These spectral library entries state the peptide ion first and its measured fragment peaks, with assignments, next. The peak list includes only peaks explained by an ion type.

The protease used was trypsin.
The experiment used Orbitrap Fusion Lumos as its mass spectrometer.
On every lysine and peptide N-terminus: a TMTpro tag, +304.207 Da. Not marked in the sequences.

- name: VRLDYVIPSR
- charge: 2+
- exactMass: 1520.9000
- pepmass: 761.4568
ProductMz | Rel. Int. | annotation
1347.783 | 12 | b9
1319.796 | 9 | a9
1163.709 | 19 | b7
1146.682 | 3 | b7-NH3
1135.716 | 15 | a7
1050.625 | 10 | b6
1033.604 | 6 | b6-NH3
1022.632 | 4 | a6
962.527 | 5 | y8
951.555 | 3 | b5
934.534 | 3 | b5-NH3
849.446 | 3 | y7
788.495 | 40 | b4
752.944 | 100 | prec-NH3^2
752.451 | 22 | prec-H2O^2
734.418 | 40 | y6
630.885 | 3 | b8^2
582.359 | 16 | b7^2
571.358 | 2 | y5
560.381 | 4 | b2
525.817 | 11 | b6^2
476.280 | 4 | b5^2
472.287 | 2 | y4
455.259 | 2 | y4-NH3
404.283 | 4 | b1
359.203 | 13 | y3
342.177 | 18 | y3-NH3
341.193 | 2 | y3-H2O
305.215 | 5 | cleaved tag
245.125 | 2 | y2-NH3
175.119 | 15 | y1
ID confidence: firm, 99%

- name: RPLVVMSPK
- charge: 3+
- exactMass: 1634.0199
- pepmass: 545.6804
ProductMz | Rel. Int. | annotation
1174.724 | 8 | y8
1087.661 | 49 | b7
1070.638 | 9 | b7-NH3
1069.648 | 9 | b7-H2O
1059.666 | 59 | a7
1000.628 | 28 | b6
972.636 | 18 | a6
869.589 | 24 | b5
865.510 | 12 | y5
852.564 | 16 | b5-NH3
841.594 | 21 | a5
766.443 | 29 | y4
753.497 | 30 | b4-NH3
671.453 | 7 | b3
654.425 | 32 | b3-NH3
635.404 | 43 | y3
548.373 | 100 | y2
535.328 | 12 | b7-H2O^2
500.817 | 36 | b6^2
461.315 | 22 | b1
451.320 | 34 | y1
435.298 | 29 | b5^2
385.764 | 20 | b4^2
305.213 | 10 | cleaved tag
274.690 | 30 | y2^2
271.175 | 6 | b2-NH3^2
ID confidence: firm, 99%

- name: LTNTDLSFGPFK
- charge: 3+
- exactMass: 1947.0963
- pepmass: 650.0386
ProductMz | Rel. Int. | annotation
1254.667 | 4 | b9 M+1
1253.667 | 4 | b9
1197.650 | 2 | y8-NH3
1178.639 | 2 | b8-H2O
1049.579 | 19 | b7
1031.568 | 33 | b7-H2O
1021.584 | 4 | a7
986.561 | 5 | y6
962.547 | 16 | b6
934.553 | 3 | a6
899.529 | 8 | y5
849.463 | 100 | b5
832.438 | 5 | b5-NH3
831.449 | 5 | b5-H2O
752.462 | 59 | y4
734.438 | 16 | b4
716.426 | 4 | b4-H2O
706.442 | 4 | a4
695.441 | 64 | y3
633.389 | 37 | b3
615.379 | 3 | b3-H2O
598.388 | 70 | y2
519.347 | 24 | b2
501.336 | 6 | b2-H2O
451.320 | 89 | y1
418.298 | 39 | b1
390.303 | 5 | a1
376.735 | 9 | y4^2
348.224 | 48 | y3^2
305.214 | 10 | cleaved tag
245.128 | 4 | internal PF
235.107 | 4 | internal SF
217.133 | 13 | internal PF-CO
217.082 | 4 | internal TD
216.097 | 3 | internal TN
207.112 | 6 | internal SF-CO
201.123 | 4 | internal LS
155.081 | 13 | internal GP
120.081 | 42 | imm(F)
ID confidence: firm, 99%